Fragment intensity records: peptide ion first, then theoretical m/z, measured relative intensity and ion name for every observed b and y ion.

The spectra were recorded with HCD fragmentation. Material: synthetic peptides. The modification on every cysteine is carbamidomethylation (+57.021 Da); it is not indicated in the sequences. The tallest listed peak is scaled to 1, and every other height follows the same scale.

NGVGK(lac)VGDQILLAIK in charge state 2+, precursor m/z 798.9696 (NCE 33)
m/z 147.113 intensidad 0.617 "y1"
m/z 172.072 intensidad 1.000 "b2"
m/z 260.197 intensidad 0.263 "y2"
m/z 271.140 intensidad 0.783 "b3"
m/z 328.162 intensidad 0.162 "b4"
m/z 331.234 intensidad 0.428 "y3"
m/z 444.318 intensidad 0.298 "y4"
m/z 528.278 intensidad 0.183 "b5"
m/z 557.402 intensidad 0.260 "y5"
m/z 627.346 intensidad 0.066 "b6"
m/z 798.545 intensidad 0.136 "y7"
m/z 799.394 intensidad 0.428 "b8"
m/z 927.453 intensidad 0.239 "b9"
m/z 970.593 intensidad 0.976 "y9"
m/z 1040.537 intensidad 0.074 "b10"
m/z 1069.662 intensidad 0.722 "y10"
m/z 1269.778 intensidad 0.108 "y11"
m/z 1326.799 intensidad 0.557 "y12"

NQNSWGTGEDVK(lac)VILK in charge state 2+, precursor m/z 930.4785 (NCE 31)
m/z 147.113 intensidad 0.287 "y1"
m/z 243.109 intensidad 1.000 "b2"
m/z 260.197 intensidad 0.289 "y2"
m/z 357.152 intensidad 0.295 "b3"
m/z 373.281 intensidad 0.346 "y3"
m/z 444.184 intensidad 0.406 "b4"
m/z 472.349 intensidad 0.251 "y4"
m/z 630.263 intensidad 0.027 "b5"
m/z 672.465 intensidad 0.306 "y5"
m/z 687.284 intensidad 0.018 "b6"
m/z 694.807 intensidad 0.008 "b12(2+)"
m/z 771.534 intensidad 0.152 "y6"
m/z 788.332 intensidad 0.016 "b7"
m/z 845.354 intensidad 0.003 "b8"
m/z 857.426 intensidad 0.028 "b15(2+)"
m/z 873.457 intensidad 0.007 "y15(2+)"
m/z 886.561 intensidad 0.139 "y7"
m/z 974.396 intensidad 0.010 "b9"
m/z 1015.603 intensidad 0.044 "y8"
m/z 1072.625 intensidad 0.364 "y9"
m/z 1089.423 intensidad 0.015 "b10"
m/z 1173.672 intensidad 0.158 "y10"
m/z 1188.492 intensidad 0.028 "b11"
m/z 1230.694 intensidad 0.654 "y11"
m/z 1388.608 intensidad 0.008 "b12"
m/z 1416.773 intensidad 0.247 "y12"
m/z 1487.676 intensidad 0.006 "b13"
m/z 1503.805 intensidad 0.165 "y13"
m/z 1600.760 intensidad 0.009 "b14"
m/z 1617.848 intensidad 0.145 "y14"

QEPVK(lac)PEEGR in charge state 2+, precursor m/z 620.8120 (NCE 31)
m/z 175.119 intensidad 0.330 "y1"
m/z 232.140 intensidad 0.125 "y2"
m/z 258.108 intensidad 0.239 "b2"
m/z 294.143 intensidad 0.013 "y5(2+)"
m/z 355.161 intensidad 0.062 "b3"
m/z 361.183 intensidad 0.102 "y3"
m/z 394.201 intensidad 0.175 "y6(2+)"
m/z 443.735 intensidad 0.004 "y7(2+)"
m/z 454.230 intensidad 0.041 "b4"
m/z 490.226 intensidad 0.032 "y4"
m/z 492.261 intensidad 0.733 "y8(2+)"
m/z 587.278 intensidad 1.000 "y5"
m/z 654.346 intensidad 0.018 "b5"
m/z 751.398 intensidad 0.010 "b6"
m/z 787.394 intensidad 0.344 "y6"
m/z 886.463 intensidad 0.119 "y7"
m/z 983.516 intensidad 0.849 "y8"
m/z 1009.484 intensidad 0.016 "b8"
m/z 1066.505 intensidad 0.004 "b9"
m/z 1112.558 intensidad 0.002 "y9"

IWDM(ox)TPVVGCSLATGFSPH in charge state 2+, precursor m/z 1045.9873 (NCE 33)
m/z 156.077 intensidad 0.680 "y1"
m/z 253.130 intensidad 1.000 "y2"
m/z 300.171 intensidad 0.231 "b2"
m/z 340.162 intensidad 0.391 "y3"
m/z 415.198 intensidad 0.556 "b3"
m/z 544.251 intensidad 0.340 "y5"
m/z 562.233 intensidad 0.111 "b4"
m/z 616.790 intensidad 0.099 "y12(2+)"
m/z 645.299 intensidad 0.443 "y6"
m/z 663.281 intensidad 0.109 "b5"
m/z 716.336 intensidad 0.332 "y7"
m/z 829.420 intensidad 0.124 "y8"
m/z 916.452 intensidad 0.201 "y9"
m/z 1133.504 intensidad 0.213 "y11"

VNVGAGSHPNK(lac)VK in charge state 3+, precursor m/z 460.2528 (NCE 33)
m/z 147.113 intensidad 0.146 "y1"
m/z 214.119 intensidad 0.815 "b2"
m/z 246.181 intensidad 0.085 "y2"
m/z 313.187 intensidad 0.026 "b3"
m/z 329.200 intensidad 0.056 "y5(2+)"
m/z 397.730 intensidad 0.147 "y6(2+)"
m/z 441.246 intensidad 0.046 "b5"
m/z 446.297 intensidad 0.070 "y3"
m/z 469.756 intensidad 0.160 "y8(2+)"
m/z 505.275 intensidad 0.174 "y9(2+)"
m/z 533.786 intensidad 0.643 "y10(2+)"
m/z 560.340 intensidad 0.093 "y4"
m/z 583.320 intensidad 0.181 "y11(2+)"
m/z 640.341 intensidad 0.033 "y12(2+)"
m/z 657.393 intensidad 1.000 "y5"
m/z 794.452 intensidad 0.086 "y6"
m/z 881.484 intensidad 0.045 "y7"
m/z 938.505 intensidad 0.130 "y8"
m/z 1009.543 intensidad 0.055 "y9"
m/z 1066.564 intensidad 0.251 "y10"
m/z 1133.570 intensidad 0.010 "b11"

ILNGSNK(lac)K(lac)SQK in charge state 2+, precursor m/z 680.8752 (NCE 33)
m/z 147.113 intensidad 0.189 "y1"
m/z 227.175 intensidad 0.347 "b2"
m/z 341.218 intensidad 0.139 "b3"
m/z 362.203 intensidad 0.417 "y3"
m/z 562.320 intensidad 0.337 "y4"
m/z 762.436 intensidad 0.208 "y5"
m/z 876.479 intensidad 0.217 "y6"
m/z 963.511 intensidad 0.241 "y7"
m/z 1020.532 intensidad 0.684 "y8"
m/z 1134.575 intensidad 1.000 "y9"
m/z 1247.659 intensidad 0.167 "y10"

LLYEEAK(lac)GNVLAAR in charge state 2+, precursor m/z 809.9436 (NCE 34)
m/z 175.119 intensidad 1.000 "y1"
m/z 227.175 intensidad 0.230 "b2"
m/z 246.156 intensidad 0.128 "y2"
m/z 317.193 intensidad 0.259 "y3"
m/z 700.410 intensidad 0.298 "y7"
m/z 900.526 intensidad 0.089 "y8"
m/z 919.477 intensidad 0.220 "b7"
m/z 971.563 intensidad 0.196 "y9"
m/z 1100.606 intensidad 0.129 "y10"